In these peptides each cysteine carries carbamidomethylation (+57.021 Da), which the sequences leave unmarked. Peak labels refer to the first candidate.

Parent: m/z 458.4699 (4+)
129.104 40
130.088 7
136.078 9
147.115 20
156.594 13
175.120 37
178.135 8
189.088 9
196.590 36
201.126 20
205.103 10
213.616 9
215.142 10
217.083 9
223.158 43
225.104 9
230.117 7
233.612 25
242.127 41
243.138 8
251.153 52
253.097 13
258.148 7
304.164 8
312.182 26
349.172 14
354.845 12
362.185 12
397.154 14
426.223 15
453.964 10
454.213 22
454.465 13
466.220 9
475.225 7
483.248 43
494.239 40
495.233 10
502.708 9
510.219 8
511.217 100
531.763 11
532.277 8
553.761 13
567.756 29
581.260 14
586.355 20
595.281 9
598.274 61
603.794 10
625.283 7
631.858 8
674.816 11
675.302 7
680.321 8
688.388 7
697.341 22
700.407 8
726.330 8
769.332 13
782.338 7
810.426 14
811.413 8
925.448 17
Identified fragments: 175.120: y1, 312.182: y2, 156.594: y2++, 426.223: y3, 213.616: y3++, 483.248: y4, 242.127: y4++, 598.274: y5, 697.341: y6, 349.172: y6++, 810.426: y7, 925.448: y8, 531.763: y9++, 354.845: y9+++, 603.794: y11++, 726.330: y13++, 251.153: b2, 494.239: b4, 625.283: b5, 769.332: b7, 511.217: b9++, 567.756: b10++, 674.816: b12++, 205.103: y3-NH3++, 466.220: y4-NH3, 233.612: y4-NH3++, 680.321: y6-NH3, 595.281: y11-NH3++, 782.338: y14-NH3++, 362.185: b3-H2O, 502.708: b9-NH3++, 223.158: a2, 453.964: parent-H2O++++, 454.213: parent-NH3++++, 215.142: internal-LE-CO, 243.138: internal-LE, 253.097: internal-HD, 454.465: parent-NH3++++ 13C
Top candidate: HLENMGSHDIVDGNHR
Probability: 99%
Alternative assignments: none in contention
Formula: C74H115N27O26S | Precursor error: +15.1 ppm | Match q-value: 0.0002 | Neutral mass: 1829.850 Da

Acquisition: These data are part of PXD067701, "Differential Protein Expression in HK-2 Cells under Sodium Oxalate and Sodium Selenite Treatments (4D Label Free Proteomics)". The sample analysed here came from Homo sapiens. The sample: strain: HK-2; material: cells. Enzymatic digestion was performed using trypsin. Peptides were fragmented with HCD and the spectra were recorded on Q Exactive.